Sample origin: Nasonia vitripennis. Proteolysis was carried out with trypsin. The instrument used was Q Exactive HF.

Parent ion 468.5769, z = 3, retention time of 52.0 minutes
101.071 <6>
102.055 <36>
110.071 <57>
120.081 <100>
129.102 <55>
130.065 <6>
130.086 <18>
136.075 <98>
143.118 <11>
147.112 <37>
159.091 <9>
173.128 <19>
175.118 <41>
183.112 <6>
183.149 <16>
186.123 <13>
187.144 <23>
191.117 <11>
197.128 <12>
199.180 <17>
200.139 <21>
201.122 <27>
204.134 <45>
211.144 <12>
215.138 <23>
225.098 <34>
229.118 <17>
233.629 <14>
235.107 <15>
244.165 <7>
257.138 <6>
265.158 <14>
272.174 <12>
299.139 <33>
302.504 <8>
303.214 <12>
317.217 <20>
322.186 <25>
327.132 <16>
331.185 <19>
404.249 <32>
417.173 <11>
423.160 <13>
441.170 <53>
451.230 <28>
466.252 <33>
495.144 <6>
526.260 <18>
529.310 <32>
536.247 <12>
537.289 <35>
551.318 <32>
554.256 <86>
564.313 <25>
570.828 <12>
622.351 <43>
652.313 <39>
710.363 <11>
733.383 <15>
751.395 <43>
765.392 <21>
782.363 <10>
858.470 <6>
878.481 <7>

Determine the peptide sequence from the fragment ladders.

With a charge of 3+, the precursor at m/z 468.5769 amounts to 1402.709 Da as a neutral molecule.

The y-ion series, read from the C-terminus, with a start of 19.018 (water plus a proton):
y1 147.112: +128.094 = K
y2 204.134: +57.022 = G
y3 317.217: +113.083 = L/I
y4 404.249: +87.032 = S
y5 551.318: +147.069 = F
y6 622.351: +71.033 = A
y7 751.395: +129.044 = E
How far from the last y ion to MH+? 652.32 = a stretch of undetermined residues

The b-ion series, read from the N-terminus, with a start of 1.007 (one proton):
b2 225.098: +224.091 = a gap that fits H + S (order open)
b4 441.170: +216.072 = a gap that fits D + T, or E + S (order open)
b5 554.256: +113.086 = L/I
b7 782.363: +228.107 = a gap that fits D + L/I, or E + V, or M + P (order open)

Between the cleavages of b 554.256 and y 751.395, by the precursor mass: 99.07 = V

From these steps alone: <gap 224.091><gap 216.072>LVEAFSLGK. Leu and Ile weigh the same, so both are written L.

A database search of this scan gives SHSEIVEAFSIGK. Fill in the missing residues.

SH accounts for the 224.091 gap (calc. 224.091).
SE accounts for the 216.072 gap (calc. 216.075).
Its calculated mass is 1402.709 Da, and the precursor gives 1402.709.

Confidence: 0.99
Fragment ions:
102.06  Imm-E
110.07  Imm-H
120.08  Imm-F
129.10  y1-H2O
130.09  y1-NH3
147.11  y1
173.13  internal SI-CO
183.11  internal SI-H2O
186.12  y2-H2O
201.12  internal SI
204.13  y2
225.10  b2
229.12  internal VE
235.11  internal FS
317.22  y3
404.25  y4
423.16  b4-H2O
441.17  b4
526.26  a5
536.25  b5-H2O
551.32  y5
554.26  b5
622.35  y6
733.38  y7-H2O
751.40  y7
782.36  b7
Further peaks fit a co-eluting peptide: YYVTIIDAPGHR, 3+, precursor 468.91. Ions: y1 175.12, b2 327.13, y4 466.25, y5 537.29, y6 652.31, y8 878.48